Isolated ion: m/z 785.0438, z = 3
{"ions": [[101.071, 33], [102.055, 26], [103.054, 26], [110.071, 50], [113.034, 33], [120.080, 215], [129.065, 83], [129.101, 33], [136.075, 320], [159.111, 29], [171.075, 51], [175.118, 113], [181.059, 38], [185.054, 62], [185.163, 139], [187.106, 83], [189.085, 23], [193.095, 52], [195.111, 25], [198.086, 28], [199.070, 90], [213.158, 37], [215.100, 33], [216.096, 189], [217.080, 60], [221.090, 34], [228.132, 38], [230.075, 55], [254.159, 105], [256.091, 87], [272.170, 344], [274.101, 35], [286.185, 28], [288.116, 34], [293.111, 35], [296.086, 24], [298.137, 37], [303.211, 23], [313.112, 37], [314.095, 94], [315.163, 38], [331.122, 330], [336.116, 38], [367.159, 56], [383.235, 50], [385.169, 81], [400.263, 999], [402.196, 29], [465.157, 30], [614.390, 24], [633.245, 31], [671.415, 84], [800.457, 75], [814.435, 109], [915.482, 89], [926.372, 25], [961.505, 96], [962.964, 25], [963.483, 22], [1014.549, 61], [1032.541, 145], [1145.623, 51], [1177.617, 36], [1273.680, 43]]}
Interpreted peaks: {"303.21": "y2", "400.26": "y3", "814.44": "y7", "961.51": "y8", "1032.54": "y9", "1145.62": "y10", "1273.68": "y11", "216.10": "b2", "331.12": "b3", "129.10": "y1-18", "286.19": "y2-17", "383.24": "y3-17", "198.09": "b2-18", "199.07": "b2-17", "313.11": "b3-18", "314.10": "b3-17", "159.11": "int(SV-28)", "187.11": "int(SV)", "189.09": "int(ES-28)", "193.10": "int(GY-28)", "215.10": "int(DV)", "217.08": "int(ES)", "221.09": "int(GY)", "228.13": "int(VQ)", "230.08": "int(ND)", "254.16": "int(PR)", "293.11": "int(YE)", "315.16": "int(SVQ)", "336.12": "int(DGY)", "465.16": "int(DGYE)", "101.07": "immonium Q", "102.06": "immonium E", "120.08": "immonium F", "136.08": "immonium Y"}
Best match: TNDVDGYESVQIAFGEIDPRK
Match confidence: highly likely, 90%
Next best: none found
Molecular formula: C102H157N27O37
Theoretical neutral mass: 2352.1234 Da
Precursor error: -5.9 ppm
Explained intensity: 66%
From protein: Large ribosomal subunit protein uL3 (rplC, Q9L0E0)
Residues: 43-63
Species: Streptomyces coelicolor
Precursor neutral mass: 2352.110 Da
Looks chimeric with: VLDSAIANAAHNYDHTDADSLFISEAYVDEGPTLKR (5+), giving y1 175.12, b2 213.16, y5 614.39, y6 671.42, y7 800.46, y8 915.48, y9 1014.55, y10 1177.62

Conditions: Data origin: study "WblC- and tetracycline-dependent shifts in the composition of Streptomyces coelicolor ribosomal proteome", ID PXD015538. The sample analysed here came from Streptomyces coelicolor A3(2). The sample: strain: A3(2); material: 70S ribosome fraction; genotype: wblC deletion mutant; treatment: tetracycline; dose: 0.25 µg/ml; time: 2 h. The digestion used trypsin. The mass spectrometer used was Q Exactive, with HCD as the fragmentation method.